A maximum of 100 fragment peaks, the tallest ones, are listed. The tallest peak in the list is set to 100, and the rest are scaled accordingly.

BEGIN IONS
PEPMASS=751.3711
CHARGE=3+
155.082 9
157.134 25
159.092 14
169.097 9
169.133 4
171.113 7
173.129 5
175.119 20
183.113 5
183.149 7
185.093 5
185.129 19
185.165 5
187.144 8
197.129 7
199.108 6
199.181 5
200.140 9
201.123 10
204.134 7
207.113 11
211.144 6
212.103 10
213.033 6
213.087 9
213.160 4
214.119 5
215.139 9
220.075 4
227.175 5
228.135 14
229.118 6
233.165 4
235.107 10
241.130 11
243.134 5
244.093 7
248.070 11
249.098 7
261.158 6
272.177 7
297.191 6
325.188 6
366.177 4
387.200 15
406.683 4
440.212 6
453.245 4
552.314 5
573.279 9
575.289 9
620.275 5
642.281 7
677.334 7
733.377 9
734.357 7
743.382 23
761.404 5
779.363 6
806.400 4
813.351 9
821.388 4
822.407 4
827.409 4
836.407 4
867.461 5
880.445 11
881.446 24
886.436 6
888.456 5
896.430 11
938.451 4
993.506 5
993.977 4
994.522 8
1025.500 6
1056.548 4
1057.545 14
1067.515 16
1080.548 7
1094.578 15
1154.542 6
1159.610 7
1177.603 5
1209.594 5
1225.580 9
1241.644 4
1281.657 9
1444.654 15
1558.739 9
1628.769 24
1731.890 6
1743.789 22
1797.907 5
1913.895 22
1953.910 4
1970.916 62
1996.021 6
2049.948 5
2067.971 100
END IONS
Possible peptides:
- QHLC[+57.0215]GPHLVEALYLVC[+57.0215]GER at M+1 [0.90]
Mods: carbamidomethylation on C4 and carbamidomethylation on C16 | Formula: C98H155N29O28S2 | Calculated monoisotopic mass: 2250.1038 Da | Explained intensity: 11% | Backbone bonds with an ion: 7 of 18
Peak annotations:
  175.119 y1
  896.430 y7
  1225.580 b11-NH3
  813.351 b7-NH3
  733.377 y6
  249.098 b2-NH3
  1080.548 y9
  1025.500 b9-NH3
  440.212 y7-NH3(2+)
  1154.542 b10-NH3
  993.506 y17(2+)
  620.275 y5
  1209.594 y10
  406.683 b7-H2O(2+)

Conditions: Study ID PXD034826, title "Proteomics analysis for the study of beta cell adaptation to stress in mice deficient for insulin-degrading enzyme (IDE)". The sample was sourced from Mus musculus. Recorded for this sample: strain: NOD; material: pancreatic islets. Cleavage enzyme: trypsin. The instrument in this experiment was timsTOF. Charge deconvolution was applied to those fragments whose charge was readable.